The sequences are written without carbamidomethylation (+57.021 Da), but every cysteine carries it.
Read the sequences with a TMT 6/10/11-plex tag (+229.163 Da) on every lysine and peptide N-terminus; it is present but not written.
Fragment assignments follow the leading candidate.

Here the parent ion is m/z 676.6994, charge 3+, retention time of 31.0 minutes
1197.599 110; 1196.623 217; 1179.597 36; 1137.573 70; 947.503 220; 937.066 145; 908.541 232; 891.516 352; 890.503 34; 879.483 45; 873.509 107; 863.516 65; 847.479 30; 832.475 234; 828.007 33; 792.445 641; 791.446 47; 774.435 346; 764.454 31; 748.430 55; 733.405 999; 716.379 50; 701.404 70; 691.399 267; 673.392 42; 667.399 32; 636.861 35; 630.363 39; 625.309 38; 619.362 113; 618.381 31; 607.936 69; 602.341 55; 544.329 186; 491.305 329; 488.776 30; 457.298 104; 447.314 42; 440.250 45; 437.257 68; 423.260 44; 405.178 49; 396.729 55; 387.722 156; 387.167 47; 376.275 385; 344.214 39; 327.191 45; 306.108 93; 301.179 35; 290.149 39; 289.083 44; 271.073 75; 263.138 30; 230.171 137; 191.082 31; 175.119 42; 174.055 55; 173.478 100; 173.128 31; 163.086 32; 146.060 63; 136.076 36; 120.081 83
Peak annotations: 376.275 (y1), 491.305 (y2), 619.362 (y3), 733.405 (y5), 832.475 (y6), 947.503 (y7), 1137.573 (y8), 344.214 (b1), 457.298 (b2), 544.329 (b3), 691.399 (b4), 792.445 (b5), 891.516 (b6), 1196.623 (b8), 602.341 (y3-NH3), 301.179 (y3-H2O 2+), 716.379 (y5-NH3), 673.392 (b4-H2O), 774.435 (b5-H2O), 873.509 (b6-H2O), 1179.597 (b8-NH3), 764.454 (a5), 863.516 (a6), 290.149 (int. VW[+3.9949]), 306.108 (int. W[+3.9949]D), 405.178 (int. VW[+3.9949]D), 120.081 (immonium F), 230.171 (whole tag)
Top hit: NISFTVW[+3.9949]DVGGQDK - good, 90%
PTMs: oxidation to kynurenine on W7; Chemical formula: C85[13C]8H144N20[15N]2O28; Error: +1.7 ppm; Matched intensity: 72%; Backbone bonds with an ion: 12 of 13; Measured neutral mass: 2027.076 Da; Residues whose order the peaks leave open: none

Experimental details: Source organism: Chlamydomonas reinhardtii. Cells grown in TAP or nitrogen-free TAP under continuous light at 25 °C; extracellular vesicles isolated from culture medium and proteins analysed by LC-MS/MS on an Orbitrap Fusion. The sample: material: extracellular vesicles from culture medium. The digestion used trypsin. The spectra come from Orbitrap Fusion, and fragmentation was by HCD.